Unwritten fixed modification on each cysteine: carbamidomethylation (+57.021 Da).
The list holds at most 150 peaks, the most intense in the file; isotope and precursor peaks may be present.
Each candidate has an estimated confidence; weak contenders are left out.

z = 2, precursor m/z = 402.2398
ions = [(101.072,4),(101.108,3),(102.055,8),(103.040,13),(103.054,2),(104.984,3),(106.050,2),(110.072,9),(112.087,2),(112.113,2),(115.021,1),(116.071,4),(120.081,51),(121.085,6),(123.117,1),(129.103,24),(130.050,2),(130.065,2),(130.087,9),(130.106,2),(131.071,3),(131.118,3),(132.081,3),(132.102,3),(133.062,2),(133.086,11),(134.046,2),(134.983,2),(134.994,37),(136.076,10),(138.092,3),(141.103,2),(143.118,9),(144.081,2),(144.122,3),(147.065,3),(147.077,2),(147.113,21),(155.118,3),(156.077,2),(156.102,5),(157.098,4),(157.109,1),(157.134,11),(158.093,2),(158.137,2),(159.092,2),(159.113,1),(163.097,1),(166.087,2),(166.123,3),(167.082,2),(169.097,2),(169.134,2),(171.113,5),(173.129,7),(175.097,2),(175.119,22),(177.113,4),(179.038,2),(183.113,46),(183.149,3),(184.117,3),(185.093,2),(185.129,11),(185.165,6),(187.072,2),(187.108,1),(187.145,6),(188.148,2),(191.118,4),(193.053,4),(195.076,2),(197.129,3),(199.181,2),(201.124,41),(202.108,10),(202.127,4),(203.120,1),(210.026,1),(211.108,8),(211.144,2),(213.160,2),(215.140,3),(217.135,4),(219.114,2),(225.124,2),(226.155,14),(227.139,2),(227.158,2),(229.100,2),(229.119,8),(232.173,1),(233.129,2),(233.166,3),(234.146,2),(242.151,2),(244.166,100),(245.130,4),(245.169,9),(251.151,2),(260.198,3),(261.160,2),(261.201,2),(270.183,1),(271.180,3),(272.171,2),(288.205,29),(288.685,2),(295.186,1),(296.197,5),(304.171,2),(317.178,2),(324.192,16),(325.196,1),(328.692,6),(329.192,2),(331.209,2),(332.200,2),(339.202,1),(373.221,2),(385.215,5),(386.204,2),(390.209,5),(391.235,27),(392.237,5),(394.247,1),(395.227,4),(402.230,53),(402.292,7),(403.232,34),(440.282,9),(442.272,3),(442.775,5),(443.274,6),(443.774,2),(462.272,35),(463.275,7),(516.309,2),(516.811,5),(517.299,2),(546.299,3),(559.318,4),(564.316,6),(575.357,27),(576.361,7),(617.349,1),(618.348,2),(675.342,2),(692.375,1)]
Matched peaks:
ion	m/z
y1	147.11
y2	244.17
y3	391.24
y4	462.27
y5	575.36
b2	229.12
y1-18	129.10
y1-17	130.09
y2-18	226.16
y2-17	227.14
y3-18	373.22
b2-18	211.11
b3-18	324.19
b4-18	395.23
a1	102.06
a2	201.12
IA-28 internal	157.13
IA internal	185.13
VI-28 internal	185.17
AF-28 internal	191.12
VI internal	213.16
FP-28 internal	217.14
AF internal	219.11
FP internal	245.13
IAF internal	332.20
immonium K	101.11
immonium F	120.08
immonium F iso1	121.09
IA-28 internal iso1	158.14
a2 iso1	202.13
y2-18 iso1	227.16
y2 iso1	245.17
b3-18 iso1	325.20
y3 iso1	392.24
y4 iso1	463.28
y5 iso1	576.36
Match: EVIAFPK 90%
Modified residues: none | Formula: C39H62N8O10 | Calculated monoisotopic mass: 802.4589 Da | Precursor error: +7.7 ppm | Explained intensity: 47% | Bonds covered: 5 of 6 | Measured neutral mass: 802.465 Da | Order not shown by the fragments: E1-V2

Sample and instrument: The enzyme used for digestion was trypsin. Data were collected with HCD fragmentation on Q Exactive.